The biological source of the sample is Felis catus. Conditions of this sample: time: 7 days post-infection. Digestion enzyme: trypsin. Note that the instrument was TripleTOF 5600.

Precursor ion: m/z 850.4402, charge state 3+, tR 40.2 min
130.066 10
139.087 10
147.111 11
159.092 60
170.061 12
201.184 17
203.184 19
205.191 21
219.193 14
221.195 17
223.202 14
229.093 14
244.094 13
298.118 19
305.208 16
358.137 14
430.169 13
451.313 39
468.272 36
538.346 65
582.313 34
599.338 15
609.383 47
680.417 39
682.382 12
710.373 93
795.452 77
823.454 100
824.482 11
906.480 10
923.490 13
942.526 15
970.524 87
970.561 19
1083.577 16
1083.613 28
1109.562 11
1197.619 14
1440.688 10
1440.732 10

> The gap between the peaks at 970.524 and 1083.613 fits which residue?
The difference is 113.089, which corresponds to leucine or isoleucine (L/I), residue mass 113.084.

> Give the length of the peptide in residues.
A total of 16 residues.

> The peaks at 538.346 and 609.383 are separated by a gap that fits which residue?
The residue matching the gap of 71.037 is alanine (A), residue mass 71.037.

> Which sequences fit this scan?
(+304.21)-YNQLFINNEWQDAASK(+304.21)
Match confidence: high, 99%

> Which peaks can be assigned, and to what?
b4 (823.454), b3 (710.373), b5 (970.524), y5 (795.452), y2 (538.346), W immonium (159.092), y3 (609.383), y1 (451.313), y4 (680.417), b1 (468.272), b2 (582.313), b6 (1083.613), tag ion (305.208), a5 (942.526), internal NN (229.093), internal NEW (430.169), a3 (682.382), b9 (1440.732), y6-NH3 (906.480)

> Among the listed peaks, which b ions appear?
b1, b2, b3, b4, b5, b6 and b9.

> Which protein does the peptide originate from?
Aldehyde dehydrogenase domain-containing protein (ALDH1B1, A0ABI7WQ65), residues 38 to 53.

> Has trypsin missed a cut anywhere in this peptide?
No missed sites.